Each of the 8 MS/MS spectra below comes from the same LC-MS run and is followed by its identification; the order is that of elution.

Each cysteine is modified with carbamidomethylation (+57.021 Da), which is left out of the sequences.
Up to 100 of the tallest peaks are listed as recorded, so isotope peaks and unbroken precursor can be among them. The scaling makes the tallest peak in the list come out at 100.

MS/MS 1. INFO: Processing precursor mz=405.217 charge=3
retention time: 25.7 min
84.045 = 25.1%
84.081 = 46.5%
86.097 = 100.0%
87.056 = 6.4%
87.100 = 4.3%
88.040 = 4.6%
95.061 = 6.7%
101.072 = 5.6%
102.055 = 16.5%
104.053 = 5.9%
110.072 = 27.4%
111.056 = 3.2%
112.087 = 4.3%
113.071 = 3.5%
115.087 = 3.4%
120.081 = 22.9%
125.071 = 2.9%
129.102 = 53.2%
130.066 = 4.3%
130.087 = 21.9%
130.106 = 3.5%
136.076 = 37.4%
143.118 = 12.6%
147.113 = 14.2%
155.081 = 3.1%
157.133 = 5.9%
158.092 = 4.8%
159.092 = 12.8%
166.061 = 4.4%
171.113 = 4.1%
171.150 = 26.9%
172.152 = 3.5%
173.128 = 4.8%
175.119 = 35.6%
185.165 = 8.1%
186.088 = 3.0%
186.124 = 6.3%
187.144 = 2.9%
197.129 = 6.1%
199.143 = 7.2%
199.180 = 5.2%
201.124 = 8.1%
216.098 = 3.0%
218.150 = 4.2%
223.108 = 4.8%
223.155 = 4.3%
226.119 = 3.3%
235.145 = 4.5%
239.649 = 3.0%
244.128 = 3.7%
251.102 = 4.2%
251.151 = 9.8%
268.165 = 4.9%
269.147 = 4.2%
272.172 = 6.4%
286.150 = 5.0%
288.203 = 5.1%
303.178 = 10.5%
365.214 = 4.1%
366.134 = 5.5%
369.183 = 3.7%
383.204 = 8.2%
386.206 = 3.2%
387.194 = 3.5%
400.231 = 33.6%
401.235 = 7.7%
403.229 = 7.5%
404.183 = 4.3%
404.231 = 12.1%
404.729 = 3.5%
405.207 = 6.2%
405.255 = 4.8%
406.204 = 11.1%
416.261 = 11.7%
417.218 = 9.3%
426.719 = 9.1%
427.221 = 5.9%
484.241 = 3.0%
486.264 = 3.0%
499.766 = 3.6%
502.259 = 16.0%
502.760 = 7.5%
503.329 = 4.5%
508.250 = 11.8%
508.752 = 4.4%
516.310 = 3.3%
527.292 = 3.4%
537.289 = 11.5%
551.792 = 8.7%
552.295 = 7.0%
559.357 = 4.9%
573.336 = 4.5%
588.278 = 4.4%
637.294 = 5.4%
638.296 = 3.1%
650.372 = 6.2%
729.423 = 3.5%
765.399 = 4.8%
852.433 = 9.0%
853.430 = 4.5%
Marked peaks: y1 +R 175.119, y2 +Q 303.178, y3 +P 400.231, y4 +H 537.289, y4²⁺ 269.147, y5 +L 650.372, y6 +D 765.399, y6²⁺ 383.204, y7 +S 852.433, y7²⁺ 426.719, y8²⁺ +Y 508.250, b2 +VV 199.143, y1-NH3 158.092, y2-NH3 286.150, a2 171.150, Q-NH3 immonium 84.045, L/I immonium 86.097, D immonium 88.040, Q immonium 101.072, H immonium 110.072, R-NH3 immonium 112.087, Y immonium 136.076, L/I immonium M+1 87.100, a2 M+1 172.152, y3 M+1 401.235, y7²⁺ M+1 427.221, y8²⁺ M+1 508.752, y7 M+1 853.430
Candidate: VVYSDLHPQR
Conf.: very strong, 99%
Calculated mass: 1212.6251 Da

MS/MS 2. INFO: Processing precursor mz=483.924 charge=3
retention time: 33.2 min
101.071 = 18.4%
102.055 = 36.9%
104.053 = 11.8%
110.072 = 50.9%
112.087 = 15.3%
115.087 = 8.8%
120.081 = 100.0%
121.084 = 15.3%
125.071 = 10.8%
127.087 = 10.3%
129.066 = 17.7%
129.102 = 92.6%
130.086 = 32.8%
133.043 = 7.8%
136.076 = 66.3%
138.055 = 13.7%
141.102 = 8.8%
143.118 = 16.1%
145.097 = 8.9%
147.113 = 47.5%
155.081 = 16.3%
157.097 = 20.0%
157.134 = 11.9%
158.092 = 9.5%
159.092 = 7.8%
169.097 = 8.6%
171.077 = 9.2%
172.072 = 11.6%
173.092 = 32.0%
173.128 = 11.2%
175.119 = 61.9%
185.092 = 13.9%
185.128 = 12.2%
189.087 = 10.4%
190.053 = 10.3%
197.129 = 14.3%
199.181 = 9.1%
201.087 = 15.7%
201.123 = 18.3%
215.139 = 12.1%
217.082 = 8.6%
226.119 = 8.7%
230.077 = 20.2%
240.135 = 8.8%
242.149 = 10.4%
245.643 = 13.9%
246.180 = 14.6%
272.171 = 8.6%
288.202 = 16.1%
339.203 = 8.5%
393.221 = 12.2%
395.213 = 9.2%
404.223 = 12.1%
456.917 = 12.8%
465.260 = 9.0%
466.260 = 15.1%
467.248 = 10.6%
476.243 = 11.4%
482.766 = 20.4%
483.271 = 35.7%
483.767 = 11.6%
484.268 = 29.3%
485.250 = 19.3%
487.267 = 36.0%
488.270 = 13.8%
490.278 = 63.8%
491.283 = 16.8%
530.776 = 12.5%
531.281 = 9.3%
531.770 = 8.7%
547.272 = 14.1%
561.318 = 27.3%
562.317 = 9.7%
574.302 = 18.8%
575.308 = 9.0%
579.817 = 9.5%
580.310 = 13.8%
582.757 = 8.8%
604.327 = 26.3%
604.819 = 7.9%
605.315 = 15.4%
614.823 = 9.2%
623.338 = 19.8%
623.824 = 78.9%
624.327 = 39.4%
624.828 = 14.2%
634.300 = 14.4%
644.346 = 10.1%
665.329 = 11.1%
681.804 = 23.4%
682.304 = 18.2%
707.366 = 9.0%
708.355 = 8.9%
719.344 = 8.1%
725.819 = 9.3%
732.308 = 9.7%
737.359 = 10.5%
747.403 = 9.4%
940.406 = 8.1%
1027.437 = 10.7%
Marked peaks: y1 +R 175.119, y3 +AF 393.221, y4 +P 490.278, y4²⁺ 245.643, y5 +A 561.318, y6 +M(ox) 708.355, y11²⁺ 604.819, b2 +QI 242.149, y1-NH3 158.092, a1 101.071, int APA 240.135, M immonium 104.053, R-NH3 immonium 112.087, F immonium 120.081, F immonium M+1 121.084, y4 M+1 491.283, y5 M+1 562.317
Candidate: QIKDGVTM(ox)APAFR
Conf.: very strong, 99%
Calculated mass: 1448.7446 Da
Protein: Fibronectin type III and SPRY domain-containing protein 1 (FSD1, Q9BTV5)
Location: 119-131
Protein's organism: Homo sapiens

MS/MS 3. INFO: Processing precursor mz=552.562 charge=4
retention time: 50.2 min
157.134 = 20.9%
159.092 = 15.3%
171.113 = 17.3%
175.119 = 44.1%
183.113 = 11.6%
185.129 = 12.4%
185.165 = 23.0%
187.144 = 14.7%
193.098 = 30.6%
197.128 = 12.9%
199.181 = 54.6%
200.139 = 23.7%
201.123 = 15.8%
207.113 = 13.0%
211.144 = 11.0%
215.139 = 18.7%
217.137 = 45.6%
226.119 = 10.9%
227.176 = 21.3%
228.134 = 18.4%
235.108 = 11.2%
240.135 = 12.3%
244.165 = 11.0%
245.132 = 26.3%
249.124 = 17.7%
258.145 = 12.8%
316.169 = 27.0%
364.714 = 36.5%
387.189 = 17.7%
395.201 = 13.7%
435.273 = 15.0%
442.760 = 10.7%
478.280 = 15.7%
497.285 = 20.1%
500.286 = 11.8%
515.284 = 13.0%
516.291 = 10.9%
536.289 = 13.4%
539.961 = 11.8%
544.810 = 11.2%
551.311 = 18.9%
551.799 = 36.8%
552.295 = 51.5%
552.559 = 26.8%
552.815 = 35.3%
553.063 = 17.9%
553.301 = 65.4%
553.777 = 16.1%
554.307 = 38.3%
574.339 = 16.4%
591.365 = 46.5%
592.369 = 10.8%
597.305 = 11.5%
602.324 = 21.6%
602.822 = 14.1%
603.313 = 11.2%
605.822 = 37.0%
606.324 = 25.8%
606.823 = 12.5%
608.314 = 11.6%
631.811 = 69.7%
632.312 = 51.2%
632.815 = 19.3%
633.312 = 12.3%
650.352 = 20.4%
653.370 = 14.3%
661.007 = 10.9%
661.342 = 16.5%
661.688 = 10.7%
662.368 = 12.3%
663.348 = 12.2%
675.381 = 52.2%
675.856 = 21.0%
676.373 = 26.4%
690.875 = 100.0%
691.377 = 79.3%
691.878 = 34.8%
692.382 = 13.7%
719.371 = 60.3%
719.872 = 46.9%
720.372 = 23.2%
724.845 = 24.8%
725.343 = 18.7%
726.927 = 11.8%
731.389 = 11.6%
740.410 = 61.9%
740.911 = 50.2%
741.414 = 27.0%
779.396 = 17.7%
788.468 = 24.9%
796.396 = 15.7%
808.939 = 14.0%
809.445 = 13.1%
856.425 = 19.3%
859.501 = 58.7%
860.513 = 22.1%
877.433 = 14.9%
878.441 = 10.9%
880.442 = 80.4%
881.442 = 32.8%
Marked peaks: y1 +R 175.119, y6 731.389, y10²⁺ 605.822, y11²⁺ +L 662.368, y12²⁺ +G 690.875, y13²⁺ +V 740.410, y14²⁺ +H 808.939, b4 478.280, b5 +L 591.365, b6²⁺ +H 364.714, b8²⁺ +VG 442.760, y10-NH3²⁺ 597.305, b5-NH3 574.339, parent⁴⁺ 552.559, parent⁴⁺ M+1 552.815, parent⁴⁺ M+2 553.063, b5 M+1 592.369, y10²⁺ M+1 606.324, y10²⁺ M+2 606.823, y12²⁺ M+1 691.377, y12²⁺ M+2 691.878, y12²⁺ M+3 692.382, y13²⁺ M+1 740.911, y13²⁺ M+2 741.414, y14²⁺ M+1 809.445
Candidate: HQVLLHVGLPPREPVLSCR
Conf.: very strong, 99%
Calculated mass: 2206.2157 Da

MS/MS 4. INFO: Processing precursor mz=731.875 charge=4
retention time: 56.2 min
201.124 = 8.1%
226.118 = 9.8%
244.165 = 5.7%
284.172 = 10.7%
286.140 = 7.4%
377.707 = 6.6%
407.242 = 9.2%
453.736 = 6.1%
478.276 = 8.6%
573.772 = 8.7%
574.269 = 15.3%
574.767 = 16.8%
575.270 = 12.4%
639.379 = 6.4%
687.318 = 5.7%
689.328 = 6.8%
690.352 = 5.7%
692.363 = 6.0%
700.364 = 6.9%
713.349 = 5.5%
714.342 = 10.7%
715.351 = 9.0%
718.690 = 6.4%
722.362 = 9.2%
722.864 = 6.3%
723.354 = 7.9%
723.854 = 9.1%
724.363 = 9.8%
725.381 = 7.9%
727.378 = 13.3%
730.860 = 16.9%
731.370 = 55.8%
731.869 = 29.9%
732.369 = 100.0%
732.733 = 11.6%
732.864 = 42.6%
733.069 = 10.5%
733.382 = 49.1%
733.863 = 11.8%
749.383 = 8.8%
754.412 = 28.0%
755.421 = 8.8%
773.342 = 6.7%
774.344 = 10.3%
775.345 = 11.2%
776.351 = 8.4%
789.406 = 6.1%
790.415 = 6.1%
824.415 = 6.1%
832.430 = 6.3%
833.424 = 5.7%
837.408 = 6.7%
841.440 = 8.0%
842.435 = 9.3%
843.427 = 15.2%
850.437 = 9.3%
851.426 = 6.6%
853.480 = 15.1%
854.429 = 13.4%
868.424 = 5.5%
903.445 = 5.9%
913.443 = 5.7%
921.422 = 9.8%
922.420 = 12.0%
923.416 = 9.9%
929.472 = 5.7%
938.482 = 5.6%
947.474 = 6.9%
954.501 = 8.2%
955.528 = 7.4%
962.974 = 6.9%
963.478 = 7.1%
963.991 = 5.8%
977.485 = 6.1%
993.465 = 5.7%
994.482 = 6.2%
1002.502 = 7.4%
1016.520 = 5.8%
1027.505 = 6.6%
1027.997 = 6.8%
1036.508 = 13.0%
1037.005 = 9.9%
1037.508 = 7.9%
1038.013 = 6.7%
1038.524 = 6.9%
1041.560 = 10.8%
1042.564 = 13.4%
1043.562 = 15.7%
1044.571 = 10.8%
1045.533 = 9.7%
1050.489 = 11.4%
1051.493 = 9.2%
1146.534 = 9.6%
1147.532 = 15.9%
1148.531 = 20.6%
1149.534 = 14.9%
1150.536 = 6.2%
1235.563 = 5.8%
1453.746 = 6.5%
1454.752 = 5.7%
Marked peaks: y2 +HK 284.172, y5 +ELI 639.379, y6 +D 754.412, y6²⁺ 377.707, y7 +V 853.480, y13 1453.746, y13²⁺ 727.378, y18²⁺ 1002.502, b4 407.242, b5 +A 478.276, b7 +VD 692.363, b8 +G 749.383, b9 +T 850.437, b17²⁺ 841.440, b21²⁺ 1036.508, b22³⁺ +V 724.363, b25³⁺ +DEL 843.427, b9-H2O 832.430, b12-H2O 1146.534, b12-NH3 1147.532, b12-H2O²⁺ 573.772, b12-NH3²⁺ 574.269, b20-H2O²⁺ 962.974, b21-H2O²⁺ 1027.505, parent⁴⁺ 731.869, int AVD 286.140, b12-NH3²⁺ M+1 574.767, b12-NH3²⁺ M+2 575.270, y6 M+1 755.421, b20-H2O²⁺ M+1 963.478, b21²⁺ M+1 1037.005, b21²⁺ M+2 1037.508, b21²⁺ M+3 1038.013, b12-NH3 M+1 1148.531, b12-NH3 M+2 1149.534, b12-NH3 M+3 1150.536, y13 M+1 1454.752
Candidate: AVVHAVDGTAENGIHPLSSSEVDELIHK
Conf.: very strong, 99%
Calculated mass: 2923.4676 Da
Protein: Isoform 2 of Paralemmin-1 (PALM, O75781-2)
Location: 167-194
Protein's organism: Homo sapiens

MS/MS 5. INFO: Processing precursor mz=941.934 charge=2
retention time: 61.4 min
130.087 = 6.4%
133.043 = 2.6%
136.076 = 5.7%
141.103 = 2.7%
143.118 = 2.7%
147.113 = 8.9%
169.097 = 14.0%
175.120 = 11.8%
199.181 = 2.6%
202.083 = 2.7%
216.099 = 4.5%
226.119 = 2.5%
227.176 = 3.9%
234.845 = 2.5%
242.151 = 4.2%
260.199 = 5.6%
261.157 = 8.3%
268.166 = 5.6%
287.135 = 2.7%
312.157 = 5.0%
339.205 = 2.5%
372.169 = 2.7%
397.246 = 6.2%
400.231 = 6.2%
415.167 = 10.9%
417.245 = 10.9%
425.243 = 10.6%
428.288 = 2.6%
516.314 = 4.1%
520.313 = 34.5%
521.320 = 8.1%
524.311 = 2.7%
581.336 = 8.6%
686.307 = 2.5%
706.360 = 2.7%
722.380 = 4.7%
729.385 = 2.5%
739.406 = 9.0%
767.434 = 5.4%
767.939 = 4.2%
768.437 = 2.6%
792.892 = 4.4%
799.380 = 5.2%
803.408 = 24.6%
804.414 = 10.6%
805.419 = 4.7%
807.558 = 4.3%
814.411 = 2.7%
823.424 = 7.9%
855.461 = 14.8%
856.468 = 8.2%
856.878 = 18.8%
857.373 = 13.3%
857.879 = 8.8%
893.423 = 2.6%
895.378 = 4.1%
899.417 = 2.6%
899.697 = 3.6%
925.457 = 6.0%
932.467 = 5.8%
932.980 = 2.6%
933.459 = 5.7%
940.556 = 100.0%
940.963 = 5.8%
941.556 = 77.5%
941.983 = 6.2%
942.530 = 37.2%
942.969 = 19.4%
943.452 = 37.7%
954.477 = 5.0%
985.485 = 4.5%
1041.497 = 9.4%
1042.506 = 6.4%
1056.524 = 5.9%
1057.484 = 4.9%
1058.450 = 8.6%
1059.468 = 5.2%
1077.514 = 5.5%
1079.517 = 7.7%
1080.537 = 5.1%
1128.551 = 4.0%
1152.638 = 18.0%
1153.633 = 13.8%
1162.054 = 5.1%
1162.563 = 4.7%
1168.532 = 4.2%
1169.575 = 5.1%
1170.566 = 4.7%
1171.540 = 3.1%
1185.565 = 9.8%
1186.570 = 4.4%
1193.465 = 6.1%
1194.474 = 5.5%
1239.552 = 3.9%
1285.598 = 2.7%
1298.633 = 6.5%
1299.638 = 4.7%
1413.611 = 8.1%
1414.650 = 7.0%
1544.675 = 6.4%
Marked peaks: y1 +K 147.113, y2 +I 260.199, y4 +PY 520.313, y6 +SD 722.380, y7 +T 823.424, y8 +M 954.477, y9 +S 1041.497, y10 +Q 1169.575, y12 +DE 1413.611, y13 +M 1544.675, y15²⁺ +PA 856.878, b3 +GLP 268.166, b4 +A 339.205, y1-NH3 130.087, a2 143.118, int PAMD 415.167, Y immonium 136.076, y4 M+1 521.320, y15²⁺ M+1 857.373, y15²⁺ M+2 857.879, y9 M+1 1042.506
Candidate: GLPAMDEQSMTSDPYIK
Conf.: very strong, 99%
Calculated mass: 1881.8489 Da

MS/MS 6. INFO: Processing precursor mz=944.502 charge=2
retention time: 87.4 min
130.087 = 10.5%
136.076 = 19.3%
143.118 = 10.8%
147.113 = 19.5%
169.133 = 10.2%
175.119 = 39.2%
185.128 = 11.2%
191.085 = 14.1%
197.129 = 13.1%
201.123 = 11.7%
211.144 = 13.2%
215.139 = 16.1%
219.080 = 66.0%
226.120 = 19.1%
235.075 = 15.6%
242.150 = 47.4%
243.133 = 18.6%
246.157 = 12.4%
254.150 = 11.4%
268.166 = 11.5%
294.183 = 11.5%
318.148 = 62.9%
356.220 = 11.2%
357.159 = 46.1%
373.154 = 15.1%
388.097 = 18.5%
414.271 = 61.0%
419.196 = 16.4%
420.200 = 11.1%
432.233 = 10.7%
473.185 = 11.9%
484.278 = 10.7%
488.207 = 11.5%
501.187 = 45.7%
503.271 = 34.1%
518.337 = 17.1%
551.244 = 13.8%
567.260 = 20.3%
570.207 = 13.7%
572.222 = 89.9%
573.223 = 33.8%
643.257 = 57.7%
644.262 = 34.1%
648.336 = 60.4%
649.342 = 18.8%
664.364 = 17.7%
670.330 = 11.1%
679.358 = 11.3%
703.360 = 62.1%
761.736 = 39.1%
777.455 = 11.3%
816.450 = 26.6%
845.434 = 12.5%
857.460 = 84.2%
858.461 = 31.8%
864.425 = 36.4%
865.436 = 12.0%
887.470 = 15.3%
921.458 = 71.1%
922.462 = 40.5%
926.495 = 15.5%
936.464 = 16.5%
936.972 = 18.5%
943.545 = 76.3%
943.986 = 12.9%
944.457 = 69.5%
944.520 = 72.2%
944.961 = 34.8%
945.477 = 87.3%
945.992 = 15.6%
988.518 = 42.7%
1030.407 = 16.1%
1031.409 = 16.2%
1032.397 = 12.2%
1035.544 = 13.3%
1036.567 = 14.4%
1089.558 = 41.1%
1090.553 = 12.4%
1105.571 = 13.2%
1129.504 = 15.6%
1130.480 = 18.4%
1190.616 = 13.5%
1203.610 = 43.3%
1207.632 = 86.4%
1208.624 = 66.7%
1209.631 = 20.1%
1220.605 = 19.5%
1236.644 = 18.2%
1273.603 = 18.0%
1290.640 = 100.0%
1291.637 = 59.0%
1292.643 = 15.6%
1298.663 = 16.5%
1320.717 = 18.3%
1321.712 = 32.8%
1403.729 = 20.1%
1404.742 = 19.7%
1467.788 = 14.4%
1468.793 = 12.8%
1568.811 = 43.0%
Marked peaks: y1 +K 147.113, y4 +CM(ox)L 567.260, y7 +PSI 864.425, y8 +G 921.458, y10 +AL 1105.571, y11 +D 1220.605, b2 +EL 243.133, b3 +L 356.220, b4 +Q 484.278, b13 1321.712, y1-NH3 130.087, y12-H2O 1273.603, a2 215.139, y7 M+1 865.436, y8 M+1 922.462
Candidate: ELLQLADALGPSICM(ox)LK
Conf.: strong, 90%
Calculated mass: 1886.9846 Da

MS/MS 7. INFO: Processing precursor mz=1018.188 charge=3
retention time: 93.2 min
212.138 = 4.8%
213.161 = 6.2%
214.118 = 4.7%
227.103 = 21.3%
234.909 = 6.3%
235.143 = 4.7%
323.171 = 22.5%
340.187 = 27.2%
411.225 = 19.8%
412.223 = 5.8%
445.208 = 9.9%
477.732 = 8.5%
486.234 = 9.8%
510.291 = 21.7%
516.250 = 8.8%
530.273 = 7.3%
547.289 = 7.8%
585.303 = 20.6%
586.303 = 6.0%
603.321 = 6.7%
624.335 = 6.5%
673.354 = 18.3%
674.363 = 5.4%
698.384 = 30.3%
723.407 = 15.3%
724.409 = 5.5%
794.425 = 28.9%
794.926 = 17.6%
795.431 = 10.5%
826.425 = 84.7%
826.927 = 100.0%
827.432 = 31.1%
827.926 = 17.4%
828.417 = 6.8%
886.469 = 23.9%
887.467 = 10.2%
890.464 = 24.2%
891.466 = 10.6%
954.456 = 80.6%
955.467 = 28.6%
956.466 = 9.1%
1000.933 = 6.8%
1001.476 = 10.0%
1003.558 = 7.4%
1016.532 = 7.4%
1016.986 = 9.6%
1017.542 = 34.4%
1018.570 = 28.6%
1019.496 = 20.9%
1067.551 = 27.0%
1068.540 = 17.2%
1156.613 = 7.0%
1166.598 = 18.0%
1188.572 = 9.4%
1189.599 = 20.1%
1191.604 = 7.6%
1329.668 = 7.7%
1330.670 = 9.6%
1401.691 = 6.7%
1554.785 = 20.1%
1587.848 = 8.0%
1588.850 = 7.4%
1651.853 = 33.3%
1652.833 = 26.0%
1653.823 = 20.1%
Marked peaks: y8 954.456, y8²⁺ 477.732, y9 +L 1067.551, y10 +V 1166.598, y11 +Y 1329.668, y13 +PQ 1554.785, y14 +P 1651.853, y14²⁺ 826.425, b2 +NV 214.118, b6 624.335, b7 +V 723.407, b8 +Y 886.469, b12 1330.670, b13 +A 1401.691, y8-CH4SO 890.464, y14-CH4SO 1587.848, y14-CH4SO²⁺ 794.425, int PPQ 323.171, int PEI 340.187, int PEIA 411.225, int PAFE 445.208, int PPQY 486.234, int PEIAV 510.291, int PPQYV 585.303, int PEIAVY 673.354, int PPQYVL 698.384, int PPQYV M+1 586.303, int PEIAVY M+1 674.363, b7 M+1 724.409, y14-CH4SO²⁺ M+1 794.926, y14-CH4SO²⁺ M+2 795.431, y14²⁺ M+1 826.927, y14²⁺ M+2 827.432, y14²⁺ M+3 827.926, b8 M+1 887.467, y8-CH4SO M+1 891.466, y8 M+1 955.467, y8 M+2 956.466, y14-CH4SO M+1 1588.850
Candidate: NVPEIAVYPAFEAPPQYVLPTYEM(ox)AVK
Conf.: strong, 90%
Calculated mass: 3051.5303 Da
Protein: Lysosomal-associated transmembrane protein 4A (LAPTM4A, Q15012)
Location: 194-220
Protein's organism: Homo sapiens

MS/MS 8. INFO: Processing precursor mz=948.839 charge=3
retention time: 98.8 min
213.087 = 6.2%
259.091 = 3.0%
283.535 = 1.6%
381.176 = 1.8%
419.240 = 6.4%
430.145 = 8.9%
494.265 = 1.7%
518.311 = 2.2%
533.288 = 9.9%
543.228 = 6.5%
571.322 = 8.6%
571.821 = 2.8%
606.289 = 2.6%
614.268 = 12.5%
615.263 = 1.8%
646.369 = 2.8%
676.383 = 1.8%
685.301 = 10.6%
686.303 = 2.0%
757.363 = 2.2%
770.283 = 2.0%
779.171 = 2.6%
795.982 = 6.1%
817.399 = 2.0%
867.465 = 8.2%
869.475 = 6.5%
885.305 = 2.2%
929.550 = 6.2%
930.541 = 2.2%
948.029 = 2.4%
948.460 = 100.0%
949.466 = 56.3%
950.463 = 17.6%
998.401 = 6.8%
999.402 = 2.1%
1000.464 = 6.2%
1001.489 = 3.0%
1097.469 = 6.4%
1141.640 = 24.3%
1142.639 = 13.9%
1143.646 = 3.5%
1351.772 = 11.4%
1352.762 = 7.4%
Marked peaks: y3 +PFR 419.240, y4 +V 518.311, y5 +Q 646.369, y8 +GLL 929.550, y10 +PD 1141.640, y10²⁺ 571.322, y12 +PL 1351.772, y12²⁺ 676.383, b10 1000.464, b7-H2O 757.363, int PAPD 381.176, y10²⁺ M+1 571.821, y10 M+1 1142.639, y10 M+2 1143.646
Candidate: GPVYTEQPGAPAPDLPLPDGLLQVPFR
Conf.: strong, 90%
Calculated mass: 2843.4858 Da
Protein: Delta-like protein 3 (DLL3, Q9NYJ7)
Location: 87-113
Protein's organism: Homo sapiens

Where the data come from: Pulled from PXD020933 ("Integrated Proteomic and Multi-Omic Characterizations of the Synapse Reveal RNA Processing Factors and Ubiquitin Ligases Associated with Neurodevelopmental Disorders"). Species in the dataset: Homo sapiens and Mus musculus. Conditions of this sample: strain: hiPSC-derived induced neurons; material: induced neurons; time: 3 weeks; extract: postsynaptic density fraction. Protein cleavage by trypsin. These are HCD spectra acquired on Q Exactive.